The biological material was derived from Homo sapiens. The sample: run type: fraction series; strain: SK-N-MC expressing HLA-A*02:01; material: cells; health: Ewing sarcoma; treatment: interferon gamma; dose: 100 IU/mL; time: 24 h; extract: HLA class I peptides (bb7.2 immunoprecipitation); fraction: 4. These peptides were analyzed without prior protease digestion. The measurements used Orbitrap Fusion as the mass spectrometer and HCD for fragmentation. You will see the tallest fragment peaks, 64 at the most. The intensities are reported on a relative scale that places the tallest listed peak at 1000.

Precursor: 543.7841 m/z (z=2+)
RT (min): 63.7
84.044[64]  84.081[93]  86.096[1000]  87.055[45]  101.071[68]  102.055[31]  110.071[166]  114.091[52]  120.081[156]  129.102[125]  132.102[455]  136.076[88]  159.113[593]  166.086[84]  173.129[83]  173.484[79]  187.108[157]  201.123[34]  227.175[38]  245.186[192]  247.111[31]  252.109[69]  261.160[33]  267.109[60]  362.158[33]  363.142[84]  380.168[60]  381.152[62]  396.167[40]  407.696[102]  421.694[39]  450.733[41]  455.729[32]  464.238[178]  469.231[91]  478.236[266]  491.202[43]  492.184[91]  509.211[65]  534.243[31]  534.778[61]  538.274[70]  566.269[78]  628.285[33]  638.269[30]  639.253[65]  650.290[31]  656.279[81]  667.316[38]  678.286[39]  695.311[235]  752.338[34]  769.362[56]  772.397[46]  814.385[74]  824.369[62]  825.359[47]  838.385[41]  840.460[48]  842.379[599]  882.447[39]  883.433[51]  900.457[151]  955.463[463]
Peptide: SVQNHEFLL, almost certain
Precursor mass error: +2.8 ppm
Intensity explained: 79%
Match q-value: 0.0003
Protein match: Protein ELYS (AHCTF1, Q8WYP5)
Residues: 947-955
Neutral mass: 1085.554 Da
Order not fixed by the main ion series: S1-V2, N4-H5
Peak identities: 84.044 imm(E-H2O) | 86.096 imm(L/I) | 87.055 imm(N) | 101.071 imm(Q) | 102.055 imm(E) | 110.071 imm(H) | 114.091 y1-H2O | 120.081 imm(F) | 132.102 y1 | 159.113 a2 | 187.108 b2 | 227.175 y2-H2O | 245.186 y2 | 252.109 internal-NH | 261.160 internal-FL | 267.109 internal-HE | 363.142 internal-NHE-H2O | 380.168 internal-QNH | 381.152 internal-NHE | 421.694 b7(2+) | 450.733 y7(2+) | 469.231 b8-H2O(2+) | 478.236 b8(2+) | 509.211 internal-QNHE | 534.778 prec-H2O(2+) | 538.274 a5 | 566.269 b5 | 667.316 a6 | 678.286 b6-NH3 | 695.311 b6 | 772.397 y6 | 814.385 a7 | 824.369 b7-H2O | 825.359 b7-NH3 | 842.379 b7 | 882.447 y7-H2O | 883.433 y7-NH3 | 900.457 y7 | 955.463 b8